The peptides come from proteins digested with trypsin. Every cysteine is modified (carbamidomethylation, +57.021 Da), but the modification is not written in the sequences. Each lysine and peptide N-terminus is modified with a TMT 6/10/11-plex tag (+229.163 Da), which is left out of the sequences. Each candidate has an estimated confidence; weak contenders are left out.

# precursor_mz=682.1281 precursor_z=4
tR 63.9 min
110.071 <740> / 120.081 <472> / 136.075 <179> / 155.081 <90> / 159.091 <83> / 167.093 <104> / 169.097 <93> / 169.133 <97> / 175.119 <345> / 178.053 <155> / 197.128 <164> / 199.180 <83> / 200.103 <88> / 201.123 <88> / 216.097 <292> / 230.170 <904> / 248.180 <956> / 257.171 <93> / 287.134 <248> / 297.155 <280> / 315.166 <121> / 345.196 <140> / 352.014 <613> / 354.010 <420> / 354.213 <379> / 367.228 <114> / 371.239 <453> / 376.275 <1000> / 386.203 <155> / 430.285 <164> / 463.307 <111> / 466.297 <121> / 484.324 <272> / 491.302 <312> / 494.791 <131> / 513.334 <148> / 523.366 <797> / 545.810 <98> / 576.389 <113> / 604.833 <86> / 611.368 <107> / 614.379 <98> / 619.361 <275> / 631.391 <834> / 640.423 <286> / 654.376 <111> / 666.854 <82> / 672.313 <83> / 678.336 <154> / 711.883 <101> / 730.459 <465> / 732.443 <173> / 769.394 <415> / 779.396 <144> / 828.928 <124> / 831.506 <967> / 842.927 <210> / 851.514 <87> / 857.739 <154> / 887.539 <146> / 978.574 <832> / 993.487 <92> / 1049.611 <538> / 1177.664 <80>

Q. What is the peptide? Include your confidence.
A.
  SLPIPNHYGVDDFPVIIQDK (98%)

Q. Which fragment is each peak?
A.
110.071	Imm-H
120.081	Imm-F
136.075	Imm-Y
230.170	tag ion
376.275	y1
430.285	b2
491.302	y2
494.791	b7²⁺
604.833	b9²⁺
619.361	y3
640.423	b4
711.883	b11²⁺
732.443	y4
769.394	b12²⁺
842.927	b13²⁺
851.514	b6

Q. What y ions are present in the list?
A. y1, y2, y3 and y4.

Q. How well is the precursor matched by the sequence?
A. The calculated value is m/z 682.1296, and the resulting error is -2.2 ppm.

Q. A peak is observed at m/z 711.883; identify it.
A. Peak at m/z 711.883, assigned b11²⁺: the first 11 residues (SLPIPNHYGVD), charge 2+.